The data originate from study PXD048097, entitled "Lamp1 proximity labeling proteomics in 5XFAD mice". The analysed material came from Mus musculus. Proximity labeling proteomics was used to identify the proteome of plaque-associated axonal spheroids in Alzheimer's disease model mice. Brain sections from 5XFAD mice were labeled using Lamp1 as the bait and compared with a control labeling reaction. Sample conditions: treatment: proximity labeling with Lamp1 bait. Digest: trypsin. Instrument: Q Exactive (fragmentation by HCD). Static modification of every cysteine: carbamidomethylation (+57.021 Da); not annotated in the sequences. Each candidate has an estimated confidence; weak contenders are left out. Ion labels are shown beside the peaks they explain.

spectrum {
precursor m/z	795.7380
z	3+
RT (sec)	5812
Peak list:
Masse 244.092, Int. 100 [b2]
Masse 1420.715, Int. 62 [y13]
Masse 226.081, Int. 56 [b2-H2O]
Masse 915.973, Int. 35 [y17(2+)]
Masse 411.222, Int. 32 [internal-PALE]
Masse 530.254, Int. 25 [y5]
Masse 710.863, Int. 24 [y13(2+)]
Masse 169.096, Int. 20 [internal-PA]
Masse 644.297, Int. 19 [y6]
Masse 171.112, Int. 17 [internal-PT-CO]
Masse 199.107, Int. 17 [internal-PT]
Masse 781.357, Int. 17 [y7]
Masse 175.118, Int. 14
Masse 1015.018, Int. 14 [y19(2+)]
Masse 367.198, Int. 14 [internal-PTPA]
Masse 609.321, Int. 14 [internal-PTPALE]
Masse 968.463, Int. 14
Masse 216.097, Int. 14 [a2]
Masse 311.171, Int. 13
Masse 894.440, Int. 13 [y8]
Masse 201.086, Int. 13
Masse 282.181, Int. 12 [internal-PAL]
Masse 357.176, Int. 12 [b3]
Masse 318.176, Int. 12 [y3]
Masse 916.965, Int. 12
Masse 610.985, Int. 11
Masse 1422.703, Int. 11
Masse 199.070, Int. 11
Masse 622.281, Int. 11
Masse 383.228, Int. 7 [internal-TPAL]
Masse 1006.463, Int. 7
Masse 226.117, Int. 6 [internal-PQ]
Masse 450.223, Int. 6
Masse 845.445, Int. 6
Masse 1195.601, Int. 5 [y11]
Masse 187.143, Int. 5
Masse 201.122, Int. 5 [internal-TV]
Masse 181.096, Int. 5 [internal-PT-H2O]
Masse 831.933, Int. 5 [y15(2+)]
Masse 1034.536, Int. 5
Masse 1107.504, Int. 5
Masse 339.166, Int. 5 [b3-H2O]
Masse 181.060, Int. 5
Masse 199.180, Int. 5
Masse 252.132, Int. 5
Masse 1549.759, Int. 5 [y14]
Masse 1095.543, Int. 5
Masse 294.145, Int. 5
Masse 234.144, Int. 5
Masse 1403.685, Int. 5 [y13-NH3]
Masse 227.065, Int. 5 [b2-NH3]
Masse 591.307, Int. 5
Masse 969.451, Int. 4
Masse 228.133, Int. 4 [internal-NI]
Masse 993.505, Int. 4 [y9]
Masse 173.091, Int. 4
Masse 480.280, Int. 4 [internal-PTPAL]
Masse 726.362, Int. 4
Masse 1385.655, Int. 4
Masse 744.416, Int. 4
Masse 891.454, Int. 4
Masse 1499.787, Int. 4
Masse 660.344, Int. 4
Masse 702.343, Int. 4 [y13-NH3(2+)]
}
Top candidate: ENIPTPALEPQTTVIHNPDGNK, very strong
Mods: none | Calculated monoisotopic mass: 2384.1972 Da | Error: -2.1 ppm | Observed mass: 2384.192 Da | Stretches of unproven order: E1-N2, P4-T5, P6-A7, P10-Q11, P18-D19, G20-K22